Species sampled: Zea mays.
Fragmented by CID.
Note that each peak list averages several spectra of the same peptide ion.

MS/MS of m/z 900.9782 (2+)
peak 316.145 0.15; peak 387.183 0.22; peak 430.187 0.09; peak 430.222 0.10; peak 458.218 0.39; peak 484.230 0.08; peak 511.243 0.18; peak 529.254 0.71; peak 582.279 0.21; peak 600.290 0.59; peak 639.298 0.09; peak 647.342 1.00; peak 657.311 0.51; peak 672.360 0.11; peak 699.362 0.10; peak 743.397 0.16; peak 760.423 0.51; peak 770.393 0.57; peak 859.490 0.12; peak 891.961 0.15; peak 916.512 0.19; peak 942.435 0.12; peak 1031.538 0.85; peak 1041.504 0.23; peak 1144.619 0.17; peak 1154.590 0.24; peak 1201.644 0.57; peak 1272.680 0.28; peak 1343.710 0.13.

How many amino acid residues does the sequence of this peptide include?
Residue count: 18.

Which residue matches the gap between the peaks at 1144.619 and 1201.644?
Measured gap 57.025 versus residue mass 57.021: a match to glycine (G).

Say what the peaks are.
- 647.34: y5
- 760.42: y6 +L
- 859.49: y7 +V
- 916.51: y8 +G
- 1031.54: y9 +N[+0.9840]
- 1144.62: y10 +L
- 1201.64: y11 +G
- 1272.68: y12 +A
- 1343.71: y13 +A
- 672.36: y13^2+
- 743.40: y15^2+ +AA
- 316.15: b3 +SEV
- 387.18: b4 +A
- 458.22: b5 +A
- 529.25: b6 +A
- 600.29: b7 +A
- 657.31: b8 +G
- 770.39: b9 +L
- 942.44: b11 +N[+0.9840]G
- 1041.50: b12 +V
- 1154.59: b13 +L
- 699.36: y14-NH3^2+
- 511.24: b6-H2O
- 582.28: b7-H2O
- 639.30: b8-H2O
- 430.22: a5
- 891.96: parent-H2O^2+

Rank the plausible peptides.
SEVAAAAGLN[+0.9840]GVLPEVFR
Posterior probability: 0.99
Alternatives: none found

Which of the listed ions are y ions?
y5, y6, y7, y8, y9, y10, y11, y12, y13 and y15.